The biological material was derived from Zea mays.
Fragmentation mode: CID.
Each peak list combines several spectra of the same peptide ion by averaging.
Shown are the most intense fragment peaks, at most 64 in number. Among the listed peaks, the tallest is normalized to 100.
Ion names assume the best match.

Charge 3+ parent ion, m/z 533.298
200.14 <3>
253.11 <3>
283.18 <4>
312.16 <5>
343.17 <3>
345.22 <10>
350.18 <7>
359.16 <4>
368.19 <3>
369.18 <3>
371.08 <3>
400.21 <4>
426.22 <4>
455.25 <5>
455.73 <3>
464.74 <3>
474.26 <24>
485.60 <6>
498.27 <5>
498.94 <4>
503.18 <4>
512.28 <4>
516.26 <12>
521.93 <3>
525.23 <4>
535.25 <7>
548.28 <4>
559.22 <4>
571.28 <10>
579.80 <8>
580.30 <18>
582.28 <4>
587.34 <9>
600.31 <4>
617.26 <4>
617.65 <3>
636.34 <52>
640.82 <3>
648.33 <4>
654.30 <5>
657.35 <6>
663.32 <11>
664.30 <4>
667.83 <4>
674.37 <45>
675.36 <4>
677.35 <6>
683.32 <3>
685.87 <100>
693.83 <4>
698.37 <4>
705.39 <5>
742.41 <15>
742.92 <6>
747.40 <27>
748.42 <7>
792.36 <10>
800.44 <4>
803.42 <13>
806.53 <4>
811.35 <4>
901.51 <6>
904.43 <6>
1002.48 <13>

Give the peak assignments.
535.25 is y(4); 663.32 is y(5); 792.36 is y(6); 1002.48 is y(8); 579.80 is y(9)^2+; 636.34 is y(10)^2+; 685.87 is y(11)^2+; 742.41 is y(12)^2+; 571.28 is y(9)-NH3^2+; 677.35 is y(11)-NH3^2+; 200.14 is a(2); 742.92 is y(12)^2+ M+1

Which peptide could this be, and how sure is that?
NLVIRPIEQWSSR (0.99)